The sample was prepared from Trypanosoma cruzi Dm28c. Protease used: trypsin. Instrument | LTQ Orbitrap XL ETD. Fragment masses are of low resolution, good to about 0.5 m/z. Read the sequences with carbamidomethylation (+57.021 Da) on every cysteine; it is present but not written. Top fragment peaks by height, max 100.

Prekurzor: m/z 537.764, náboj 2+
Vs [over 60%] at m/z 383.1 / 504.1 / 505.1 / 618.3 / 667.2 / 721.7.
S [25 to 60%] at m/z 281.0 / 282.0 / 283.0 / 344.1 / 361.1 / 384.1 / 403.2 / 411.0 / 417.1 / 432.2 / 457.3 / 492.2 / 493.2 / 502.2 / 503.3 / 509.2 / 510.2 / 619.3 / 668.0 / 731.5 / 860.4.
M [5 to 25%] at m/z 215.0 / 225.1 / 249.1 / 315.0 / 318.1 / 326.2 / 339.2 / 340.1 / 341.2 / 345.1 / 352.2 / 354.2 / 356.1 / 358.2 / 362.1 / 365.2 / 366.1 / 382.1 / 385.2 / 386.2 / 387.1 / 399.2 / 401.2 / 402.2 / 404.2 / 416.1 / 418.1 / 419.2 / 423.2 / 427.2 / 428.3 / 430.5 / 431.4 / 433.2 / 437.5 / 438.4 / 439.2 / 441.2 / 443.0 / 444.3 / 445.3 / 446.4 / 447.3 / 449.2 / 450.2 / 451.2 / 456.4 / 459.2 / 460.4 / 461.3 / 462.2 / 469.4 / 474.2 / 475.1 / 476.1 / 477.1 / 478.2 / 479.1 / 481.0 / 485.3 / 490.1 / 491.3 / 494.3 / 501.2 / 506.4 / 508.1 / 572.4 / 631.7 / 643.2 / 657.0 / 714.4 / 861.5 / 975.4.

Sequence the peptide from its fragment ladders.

The precursor is at m/z 537.764, its charge is 2+, and its neutral mass is 1073.513 Da.

y ions: C-terminus first, starting mass water plus a proton (19.018):
y2 361.1: +342.1 = a gap, perhaps R + W
y3 432.2: +71.1 = A
y4 503.3: +71.1 = A
y5 618.3: +115.0 = D
y6 731.5: +113.2 = L/I
y7 860.4: +128.9 = E
y8 975.4: +115.0 = D
MH+ exceeds the last y ion by 99.1, corresponding to V

Starting from a proton (1.007), the b series reads from the N-terminus:
b2 215.0: +214.0 = a gap, perhaps D + V, or L/I + T
b3 344.1: +129.1 = E
b4 457.3: +113.2 = L/I
b 643.2: +185.9 = a gap, perhaps W, or A + D, or E + G, or S + V
b 714.4: +71.2 = A
Whole peptide (MH+, less water) minus the last b ion: 342.1 = a gap, perhaps R + W

That gives VDELDAA[342.1]; these steps do not settle the rest. L is written for L/I.

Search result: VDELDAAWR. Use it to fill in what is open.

WR accounts for the 342.1 gap (calc. 342.180).
The peptide's calculated mass is 1073.514 Da.

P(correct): 99%
Assigned peaks:
| m/z | ion |
|---|---|
| 361.1 | y(2)+ |
| 432.2 | y(3)+ |
| 503.3 | y(4)+ |
| 618.3 | y(5)+ |
| 731.5 | y(6)+ |
| 860.4 | y(7)+ |
| 975.4 | y(8)+ |
| 215.0 | b(2)+ |
| 344.1 | b(3)+ |
| 457.3 | b(4)+ |
| 643.2 | b(6)+ |
| 714.4 | b(7)+ |
| 326.2 | b(3)-H2O+ |
| 439.2 | b(4)-H2O+ |
| 433.2 | y(3)+ M+1 |
| 619.3 | y(5)+ M+1 |
| 861.5 | y(7)+ M+1 |